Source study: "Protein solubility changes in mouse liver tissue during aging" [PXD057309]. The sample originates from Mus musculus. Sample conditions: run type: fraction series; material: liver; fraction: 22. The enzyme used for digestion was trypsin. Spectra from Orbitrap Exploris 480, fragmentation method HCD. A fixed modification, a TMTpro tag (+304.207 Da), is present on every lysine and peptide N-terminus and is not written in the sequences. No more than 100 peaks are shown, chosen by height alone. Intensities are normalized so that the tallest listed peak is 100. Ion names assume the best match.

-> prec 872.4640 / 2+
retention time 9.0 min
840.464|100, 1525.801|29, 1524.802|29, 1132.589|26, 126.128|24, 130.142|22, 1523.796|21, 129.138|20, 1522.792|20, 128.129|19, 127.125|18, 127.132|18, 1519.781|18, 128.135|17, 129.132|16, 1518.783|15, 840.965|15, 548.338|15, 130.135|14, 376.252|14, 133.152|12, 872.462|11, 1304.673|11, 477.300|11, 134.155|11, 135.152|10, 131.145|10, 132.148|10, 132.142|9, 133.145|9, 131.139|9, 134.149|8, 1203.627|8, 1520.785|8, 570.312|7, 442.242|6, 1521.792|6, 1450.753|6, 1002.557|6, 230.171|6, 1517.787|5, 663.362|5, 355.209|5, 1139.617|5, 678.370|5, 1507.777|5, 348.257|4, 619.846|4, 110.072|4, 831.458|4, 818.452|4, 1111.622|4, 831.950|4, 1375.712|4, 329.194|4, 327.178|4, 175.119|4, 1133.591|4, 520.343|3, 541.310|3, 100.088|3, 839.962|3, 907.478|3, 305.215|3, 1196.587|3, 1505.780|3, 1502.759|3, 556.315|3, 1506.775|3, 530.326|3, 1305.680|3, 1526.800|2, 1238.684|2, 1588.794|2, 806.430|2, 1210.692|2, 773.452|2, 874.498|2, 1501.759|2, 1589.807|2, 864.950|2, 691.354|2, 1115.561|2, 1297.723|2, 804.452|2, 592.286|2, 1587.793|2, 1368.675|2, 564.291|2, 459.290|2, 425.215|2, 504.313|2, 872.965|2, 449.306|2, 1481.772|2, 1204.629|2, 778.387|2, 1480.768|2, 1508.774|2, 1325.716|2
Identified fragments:
* 175.119 = y1
* 1196.587 = y10
* 1368.675 = y12
* 376.252 = b1
* 477.300 = b2
* 548.338 = b3
* 773.452 = b5
* 874.498 = b6
* 1002.557 = b7
* 1139.617 = b8
* 570.312 = b8++
* 1238.684 = b9
* 619.846 = b9++
* 1325.716 = b10
* 663.362 = b10++
* 355.209 = y3-CH4SO
* 442.242 = y4-CH4SO
* 541.310 = y5-CH4SO
* 678.370 = y6-CH4SO
* 806.430 = y7-CH4SO
* 907.478 = y8-CH4SO
* 1132.589 = y10-CH4SO
* 1203.627 = y11-CH4SO
* 1304.673 = y12-CH4SO
* 459.290 = b2-H2O
* 530.326 = b3-H2O
* 348.257 = a1
* 449.306 = a2
* 520.343 = a3
* 1111.622 = a8
* 1210.692 = a9
* 1297.723 = a10
* 840.464 = precursor-CH4SO++
* 872.462 = precursor++
* 592.286 = internal PQTQH
* 691.354 = internal PQTQHV
* 110.072 = immonium H
* 305.215 = cleaved tag
* 126.128 = reporter ion
* 127.125 = reporter ion
* 127.132 = reporter ion
* 128.129 = reporter ion
* 128.135 = reporter ion
* 129.132 = reporter ion
* 129.138 = reporter ion
* 130.135 = reporter ion
* 130.142 = reporter ion
* 131.139 = reporter ion
* 131.145 = reporter ion
* 132.142 = reporter ion
* 132.148 = reporter ion
* 133.145 = reporter ion
* 133.152 = reporter ion
* 134.149 = reporter ion
* 134.155 = reporter ion
* 135.152 = reporter ion
* 840.965 = precursor-CH4SO++ M+1
* 872.965 = precursor++ M+1
* 1133.591 = y10-CH4SO M+1
* 1204.629 = y11-CH4SO M+1
* 1305.680 = y12-CH4SO M+1
Assignment: ATAPQTQHVSPM(+15.99)R
Confidence in the match: confident
PTMs: oxidation on M12
Monoisotopic mass: 1742.9058 Da
Mass error: +4.4 ppm
Explained intensity: 71%
Cleavages seen: 10 of 12
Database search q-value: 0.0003
From protein: Elongation factor 1-delta (Eef1d, P57776)
Protein positions: 124-136
Species: Mus musculus
Order taken from the database: P4-Q5, P11-M12